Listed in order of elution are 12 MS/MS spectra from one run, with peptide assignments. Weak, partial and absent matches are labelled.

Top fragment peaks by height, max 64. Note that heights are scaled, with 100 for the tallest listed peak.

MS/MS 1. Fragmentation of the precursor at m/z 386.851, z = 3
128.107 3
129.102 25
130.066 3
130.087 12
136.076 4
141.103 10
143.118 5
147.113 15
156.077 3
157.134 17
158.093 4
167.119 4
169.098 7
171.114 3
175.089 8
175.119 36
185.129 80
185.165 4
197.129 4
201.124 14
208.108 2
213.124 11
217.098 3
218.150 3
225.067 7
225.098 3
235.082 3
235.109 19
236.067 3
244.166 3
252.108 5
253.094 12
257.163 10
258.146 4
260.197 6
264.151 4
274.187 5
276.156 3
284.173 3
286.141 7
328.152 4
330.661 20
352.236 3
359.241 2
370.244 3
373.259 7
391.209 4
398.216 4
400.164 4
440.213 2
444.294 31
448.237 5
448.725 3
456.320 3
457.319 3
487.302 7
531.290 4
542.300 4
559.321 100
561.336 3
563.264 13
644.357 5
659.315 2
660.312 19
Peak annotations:
| m/z | ion |
|---|---|
| 129.102 | y1-H2O |
| 130.087 | y1-NH3 |
| 147.113 | y1 |
| 235.109 | a2 |
| 284.173 | y2 |
| 391.209 | y6++ |
| 398.216 | y3 |
| 440.213 | y7-NH3++ |
| 448.725 | y7++ |
| 644.357 | y5 |
Proposed sequence: DFDHFVNHK (very likely, 90%)

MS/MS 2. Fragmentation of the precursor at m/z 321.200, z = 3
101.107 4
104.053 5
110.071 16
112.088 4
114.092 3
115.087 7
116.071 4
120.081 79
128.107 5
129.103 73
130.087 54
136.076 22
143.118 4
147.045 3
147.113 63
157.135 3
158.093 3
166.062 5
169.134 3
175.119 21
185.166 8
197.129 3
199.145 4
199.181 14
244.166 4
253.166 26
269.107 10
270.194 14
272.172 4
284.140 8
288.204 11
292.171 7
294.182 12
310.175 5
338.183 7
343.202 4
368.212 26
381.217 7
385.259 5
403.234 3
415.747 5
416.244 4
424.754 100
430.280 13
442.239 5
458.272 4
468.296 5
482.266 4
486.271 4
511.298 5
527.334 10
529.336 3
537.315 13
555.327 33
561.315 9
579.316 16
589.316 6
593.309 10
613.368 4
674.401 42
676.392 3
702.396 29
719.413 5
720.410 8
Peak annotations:
| m/z | ion |
|---|---|
| 101.107 | K immonium |
| 112.088 | R-NH3 immonium |
| 120.081 | F immonium |
| 129.103 | y1-H2O |
| 130.087 | y1-NH3 |
| 147.113 | y1 |
| 199.181 | a2 |
| 270.194 | internal-LR |
| 294.182 | y2 |
| 368.212 | y6++ |
| 381.217 | y3 |
| 415.747 | y7-H2O++ |
| 416.244 | y7-NH3++ |
| 424.754 | y7++ |
| 442.239 | internal-RPTS |
| 468.296 | internal-LRPT |
| 482.266 | y4 |
| 579.316 | y5 |
Proposed sequence: LLRPTSFK (near certain, 99%)

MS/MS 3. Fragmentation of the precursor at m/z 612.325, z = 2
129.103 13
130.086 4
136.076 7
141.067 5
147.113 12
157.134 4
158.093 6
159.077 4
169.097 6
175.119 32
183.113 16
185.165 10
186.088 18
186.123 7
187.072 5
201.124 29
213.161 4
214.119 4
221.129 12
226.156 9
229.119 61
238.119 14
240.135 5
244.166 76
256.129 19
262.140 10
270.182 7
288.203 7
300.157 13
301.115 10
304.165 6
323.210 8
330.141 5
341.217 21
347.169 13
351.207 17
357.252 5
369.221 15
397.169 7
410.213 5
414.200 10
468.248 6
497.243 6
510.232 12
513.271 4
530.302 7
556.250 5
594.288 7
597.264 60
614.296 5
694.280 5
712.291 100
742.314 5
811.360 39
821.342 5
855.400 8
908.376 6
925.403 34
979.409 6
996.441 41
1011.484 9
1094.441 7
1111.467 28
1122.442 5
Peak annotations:
| m/z | ion |
|---|---|
| 158.093 | y1-NH3 |
| 175.119 | y1 |
| 185.165 | a2 |
| 213.161 | b2 |
| 270.182 | b3 |
| 304.165 | y2 |
| 497.243 | y9-H2O++ |
| 556.250 | y4 |
| 742.314 | y6 |
| 855.400 | y7 |
| 1011.484 | y9 |
Proposed sequence: LVGVIADHDER (very likely, 90%)
Probable second peptide in the scan: LDANVDSYGDR [z=2] - b2 229.119, b3 300.157, y3 347.169, b4 414.200, y4 510.232, b5 513.271, y5 597.264, y6 712.291, y7 811.360, y8 925.403, y9 996.441, y10 1111.467

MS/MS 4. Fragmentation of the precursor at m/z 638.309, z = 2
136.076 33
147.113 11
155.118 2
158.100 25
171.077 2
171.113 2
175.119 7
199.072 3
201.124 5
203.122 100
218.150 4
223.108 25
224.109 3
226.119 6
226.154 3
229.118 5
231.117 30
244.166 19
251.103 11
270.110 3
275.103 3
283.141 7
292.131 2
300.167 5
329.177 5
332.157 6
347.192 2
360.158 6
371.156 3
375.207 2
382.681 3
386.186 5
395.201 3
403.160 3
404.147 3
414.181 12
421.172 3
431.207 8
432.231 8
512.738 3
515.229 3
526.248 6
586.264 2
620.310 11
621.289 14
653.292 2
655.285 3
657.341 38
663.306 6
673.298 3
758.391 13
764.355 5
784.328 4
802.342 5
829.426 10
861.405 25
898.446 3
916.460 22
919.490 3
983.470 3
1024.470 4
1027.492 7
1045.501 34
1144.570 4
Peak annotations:
| m/z | ion |
|---|---|
| 147.113 | y1 |
| 201.124 | internal-VE-CO |
| 203.122 | a2 |
| 226.119 | internal-PQ |
| 226.154 | y2-H2O |
| 229.118 | internal-VE |
| 231.117 | b2 |
| 244.166 | y2 |
| 283.141 | internal-PQG |
| 329.177 | y6++ |
| 360.158 | b3 |
| 375.207 | y3 |
| 414.181 | internal-PQGM |
| 432.231 | y4 |
| 657.341 | y6 |
| 758.391 | y7 |
| 829.426 | y8 |
| 898.446 | y9-H2O |
| 916.460 | y9 |
| 1027.492 | y10-H2O |
| 1045.501 | y10 |
| 1144.570 | y11 |
Proposed sequence: MVESATPQGMPK (near certain, 99%)

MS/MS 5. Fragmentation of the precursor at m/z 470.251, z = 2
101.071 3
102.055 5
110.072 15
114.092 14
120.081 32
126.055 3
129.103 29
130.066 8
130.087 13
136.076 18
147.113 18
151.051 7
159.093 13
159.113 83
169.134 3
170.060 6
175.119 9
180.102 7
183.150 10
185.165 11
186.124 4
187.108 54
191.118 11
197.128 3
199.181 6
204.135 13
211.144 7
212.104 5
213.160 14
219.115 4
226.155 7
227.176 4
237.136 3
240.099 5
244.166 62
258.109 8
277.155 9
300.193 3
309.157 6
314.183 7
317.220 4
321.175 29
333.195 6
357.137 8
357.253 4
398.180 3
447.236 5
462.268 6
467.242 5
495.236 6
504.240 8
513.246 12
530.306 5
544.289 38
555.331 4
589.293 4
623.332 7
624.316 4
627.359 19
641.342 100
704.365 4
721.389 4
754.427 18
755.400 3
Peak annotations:
| m/z | ion |
|---|---|
| 101.071 | Q immonium |
| 102.055 | E immonium |
| 120.081 | F immonium |
| 129.103 | y1-H2O |
| 130.087 | y1-NH3 |
| 147.113 | y1 |
| 191.118 | a2 |
| 219.115 | b2 |
| 704.365 | y6-NH3 |
| 721.389 | y6 |
Proposed sequence: AFQEAFVK (likely, 80%)
Probable second peptide in the scan: SVLPPNWK [z=2] - b2 187.108, b3 300.193, y2 333.195, y3 447.236, y4 544.289, y5 641.342, y6 754.427

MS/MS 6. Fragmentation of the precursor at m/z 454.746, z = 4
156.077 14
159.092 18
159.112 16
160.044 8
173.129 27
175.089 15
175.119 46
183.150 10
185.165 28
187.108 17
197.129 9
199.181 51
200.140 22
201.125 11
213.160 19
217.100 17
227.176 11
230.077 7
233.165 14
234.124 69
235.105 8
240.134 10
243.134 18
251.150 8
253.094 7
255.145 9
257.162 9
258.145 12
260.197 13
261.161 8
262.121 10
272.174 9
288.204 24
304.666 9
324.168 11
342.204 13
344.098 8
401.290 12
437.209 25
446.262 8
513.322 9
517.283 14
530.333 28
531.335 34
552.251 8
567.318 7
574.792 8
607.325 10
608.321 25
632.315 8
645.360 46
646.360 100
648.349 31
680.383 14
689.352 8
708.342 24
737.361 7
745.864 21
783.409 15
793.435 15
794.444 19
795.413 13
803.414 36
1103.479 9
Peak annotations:
| m/z | ion |
|---|---|
| 199.181 | a2 |
| 227.176 | b2 |
| 257.162 | y2-H2O |
| 258.145 | y2-NH3 |
| 517.283 | b9++ |
| 574.792 | y9++ |
| 737.361 | y12-NH3++ |
| 745.864 | y12++ |
| 783.409 | b7 |
| 795.413 | y13++ |
Proposed sequence: IIVNDLDHLHEEIQK (very likely, 90%)

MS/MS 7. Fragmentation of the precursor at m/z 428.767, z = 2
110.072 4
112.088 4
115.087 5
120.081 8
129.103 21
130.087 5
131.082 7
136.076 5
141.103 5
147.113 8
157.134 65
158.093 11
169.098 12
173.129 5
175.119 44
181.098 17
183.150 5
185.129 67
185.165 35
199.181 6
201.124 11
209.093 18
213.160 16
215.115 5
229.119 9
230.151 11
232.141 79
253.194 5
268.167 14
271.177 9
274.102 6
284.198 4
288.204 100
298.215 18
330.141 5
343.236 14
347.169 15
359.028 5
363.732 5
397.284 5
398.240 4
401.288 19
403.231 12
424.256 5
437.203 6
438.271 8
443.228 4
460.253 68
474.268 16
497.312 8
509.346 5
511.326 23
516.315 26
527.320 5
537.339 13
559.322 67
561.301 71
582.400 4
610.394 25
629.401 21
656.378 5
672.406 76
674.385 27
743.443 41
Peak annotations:
| m/z | ion |
|---|---|
| 112.088 | R-NH3 immonium |
| 157.134 | a2 |
| 158.093 | y1-NH3 |
| 175.119 | y1 |
| 185.129 | b2 |
| 185.165 | internal-LV-CO |
| 201.124 | internal-LD-CO |
| 213.160 | internal-LV |
| 215.115 | y2-NH3 |
| 229.119 | internal-LD |
| 232.141 | y2 |
| 284.198 | internal-ALV |
| 298.215 | b3 |
| 330.141 | y3-NH3 |
| 347.169 | y3 |
| 397.284 | b4 |
| 443.228 | y4-NH3 |
| 460.253 | y4 |
| 559.322 | y5 |
| 672.406 | y6 |
| 743.443 | y7 |
Proposed sequence: LALVLDGR (near certain, 99%)
Probable second peptide in the scan: TKIPAVLSADLR [z=3] - b2 230.151, y2 288.204, b3 343.236, y3 403.231, y4 474.268, b5 511.326, y5 561.301, b6 610.394, y6 674.385

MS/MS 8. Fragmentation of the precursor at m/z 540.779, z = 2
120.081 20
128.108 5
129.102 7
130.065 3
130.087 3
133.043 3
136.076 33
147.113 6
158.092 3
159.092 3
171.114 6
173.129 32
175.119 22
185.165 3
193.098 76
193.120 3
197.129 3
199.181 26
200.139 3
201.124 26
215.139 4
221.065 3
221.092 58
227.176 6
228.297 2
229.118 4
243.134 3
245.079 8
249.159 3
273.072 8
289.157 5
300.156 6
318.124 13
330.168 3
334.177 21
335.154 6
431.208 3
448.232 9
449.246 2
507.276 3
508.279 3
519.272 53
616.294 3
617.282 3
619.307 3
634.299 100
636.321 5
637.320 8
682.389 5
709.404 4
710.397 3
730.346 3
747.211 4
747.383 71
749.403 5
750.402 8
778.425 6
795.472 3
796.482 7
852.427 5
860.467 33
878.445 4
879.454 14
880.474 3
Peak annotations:
| m/z | ion |
|---|---|
| 133.043 | C(cam) immonium |
| 136.076 | Y immonium |
| 158.092 | y1-NH3 |
| 175.119 | y1 |
| 193.098 | a2 |
| 199.181 | internal-LI-CO |
| 201.124 | internal-ID-CO |
| 221.092 | b2 |
| 227.176 | internal-LI |
| 229.118 | internal-ID |
| 300.156 | internal-IDA |
| 318.124 | y2-NH3 |
| 334.177 | b3 |
| 335.154 | y2 |
| 431.208 | y3-NH3 |
| 448.232 | y3 |
| 519.272 | y4 |
| 616.294 | y5-H2O |
| 634.299 | y5 |
| 747.383 | y6 |
| 860.467 | y7 |
Proposed sequence: GYLIDALC(+57.02)R (near certain, 99%)

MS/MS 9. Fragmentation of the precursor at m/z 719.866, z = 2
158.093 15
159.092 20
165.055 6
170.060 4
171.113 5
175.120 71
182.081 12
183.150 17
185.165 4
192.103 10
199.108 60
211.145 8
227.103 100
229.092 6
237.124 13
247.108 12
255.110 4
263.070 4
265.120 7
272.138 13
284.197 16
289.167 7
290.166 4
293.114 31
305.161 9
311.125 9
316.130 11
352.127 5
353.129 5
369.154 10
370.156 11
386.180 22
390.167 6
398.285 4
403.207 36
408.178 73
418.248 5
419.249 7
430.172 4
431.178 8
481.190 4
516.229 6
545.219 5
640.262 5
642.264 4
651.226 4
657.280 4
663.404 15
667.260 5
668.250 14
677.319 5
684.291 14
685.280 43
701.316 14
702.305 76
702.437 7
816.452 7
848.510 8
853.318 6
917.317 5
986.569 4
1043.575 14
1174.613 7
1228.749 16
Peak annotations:
| m/z | ion |
|---|---|
| 237.124 | a2 |
| 247.108 | b2-H2O |
| 265.120 | b2 |
| 816.452 | y7 |
| 986.569 | y9 |
| 1043.575 | y10 |
| 1174.613 | y11 |
Proposed sequence: YTMGGIENLELAK (very likely, 90%)

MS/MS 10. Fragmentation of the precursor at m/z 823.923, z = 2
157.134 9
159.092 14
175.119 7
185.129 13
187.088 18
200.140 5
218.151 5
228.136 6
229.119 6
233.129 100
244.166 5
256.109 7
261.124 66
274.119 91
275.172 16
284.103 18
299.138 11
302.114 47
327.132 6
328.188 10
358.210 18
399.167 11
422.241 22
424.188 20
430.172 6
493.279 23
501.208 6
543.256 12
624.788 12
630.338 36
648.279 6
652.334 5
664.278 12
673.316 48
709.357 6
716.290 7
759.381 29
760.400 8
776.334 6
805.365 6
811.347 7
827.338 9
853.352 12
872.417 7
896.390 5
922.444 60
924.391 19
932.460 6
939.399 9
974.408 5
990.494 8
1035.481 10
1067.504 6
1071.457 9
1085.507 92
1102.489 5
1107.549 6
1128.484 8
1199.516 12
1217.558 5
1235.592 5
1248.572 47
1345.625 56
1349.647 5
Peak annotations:
| m/z | ion |
|---|---|
| 157.134 | a2 |
| 185.129 | b2 |
| 358.210 | y3 |
| 709.357 | y6 |
| 872.417 | y7 |
| 1035.481 | y8 |
| 1235.592 | y10 |
| 1349.647 | y11 |
Proposed sequence: LALNSLYYSTYPNK (very likely, 90%)
Probable second peptide in the scan: DWPYYYEHAFGAK [z=2] - y2 218.151, y3 275.172, b2 302.114, b3 399.167, y4 422.241, y5 493.279, y6 630.338, y7 759.381, y8 922.444, y9 1085.507, y10 1248.572, y11 1345.625

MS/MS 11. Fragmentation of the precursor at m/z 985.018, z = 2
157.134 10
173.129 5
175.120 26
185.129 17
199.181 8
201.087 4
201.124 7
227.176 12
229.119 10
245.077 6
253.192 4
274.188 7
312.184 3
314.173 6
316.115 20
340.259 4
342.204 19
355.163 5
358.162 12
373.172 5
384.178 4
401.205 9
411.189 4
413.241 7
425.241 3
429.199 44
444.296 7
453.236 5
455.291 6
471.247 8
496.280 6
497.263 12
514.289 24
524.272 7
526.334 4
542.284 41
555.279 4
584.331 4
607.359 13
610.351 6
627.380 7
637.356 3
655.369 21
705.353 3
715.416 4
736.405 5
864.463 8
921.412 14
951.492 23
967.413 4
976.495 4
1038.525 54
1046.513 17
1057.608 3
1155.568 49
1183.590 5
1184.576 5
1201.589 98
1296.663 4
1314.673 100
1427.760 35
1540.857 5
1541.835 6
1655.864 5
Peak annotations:
| m/z | ion |
|---|---|
| 157.134 | a2 |
| 175.120 | y1 |
| 185.129 | b2 |
| 199.181 | internal-LI-CO |
| 201.087 | internal-AE |
| 201.124 | internal-DL-CO |
| 227.176 | internal-LI |
| 229.119 | internal-DL |
| 245.077 | internal-ED |
| 274.188 | y2 |
| 314.173 | b3 |
| 316.115 | internal-AED |
| 340.259 | internal-LII |
| 342.204 | internal-DLI |
| 358.162 | internal-EDL |
| 401.205 | a4 |
| 411.189 | b4-H2O |
| 429.199 | b4 |
| 444.296 | y4 |
| 455.291 | internal-DLII |
| 471.247 | internal-EDLI |
| 514.289 | a5 |
| 524.272 | b5-H2O |
| 542.284 | b5 |
| 607.359 | y5 |
| 637.356 | b6-H2O |
| 655.369 | b6 |
| 736.405 | y6 |
| 864.463 | y7 |
| 951.492 | y8 |
| 1038.525 | y9 |
| 1201.589 | y10 |
| 1296.663 | y11-H2O |
| 1314.673 | y11 |
| 1427.760 | y12 |
| 1655.864 | y14 |
Proposed sequence: LAEDLIIYSSQEYGIVR (near certain, 99%)

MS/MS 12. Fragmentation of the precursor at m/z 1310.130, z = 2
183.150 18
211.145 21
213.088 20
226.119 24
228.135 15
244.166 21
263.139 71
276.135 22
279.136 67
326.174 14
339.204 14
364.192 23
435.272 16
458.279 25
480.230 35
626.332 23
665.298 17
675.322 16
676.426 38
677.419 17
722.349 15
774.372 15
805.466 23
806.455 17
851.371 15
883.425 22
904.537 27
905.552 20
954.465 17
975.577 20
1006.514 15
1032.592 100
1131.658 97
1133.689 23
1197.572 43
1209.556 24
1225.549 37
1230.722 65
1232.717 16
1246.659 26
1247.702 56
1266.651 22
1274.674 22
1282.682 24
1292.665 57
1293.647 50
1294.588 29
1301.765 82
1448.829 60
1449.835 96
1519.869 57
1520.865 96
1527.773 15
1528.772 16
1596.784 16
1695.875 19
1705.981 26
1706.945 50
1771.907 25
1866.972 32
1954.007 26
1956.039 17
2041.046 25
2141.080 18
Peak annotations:
| m/z | ion |
|---|---|
| 228.135 | internal-VGA |
| 276.135 | b2 |
| 435.272 | y3 |
| 676.426 | y6 |
| 805.466 | y7 |
| 904.537 | y8 |
| 975.577 | y9 |
| 1032.592 | y10 |
| 1131.658 | y11 |
| 1230.722 | y12 |
| 1301.765 | y13 |
| 1448.829 | y14 |
| 1449.835 | y14 isotope |
| 1519.869 | y15 |
| 1520.865 | y15 isotope |
| 1705.981 | y16 |
Proposed sequence: FQGSC(+57.02)SSC(+57.02)WAFAVVGAVEGALFLR (near certain, 99%)

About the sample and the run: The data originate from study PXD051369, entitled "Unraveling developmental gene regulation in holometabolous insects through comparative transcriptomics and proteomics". The sample comes from Bombyx mori. The sample: material: whole animal; time: pupa, day 3 post-pupation; stage: pupa. Cleavage enzyme: trypsin. Mass spectrometer: Orbitrap Exploris 480. Fragmentation method: HCD.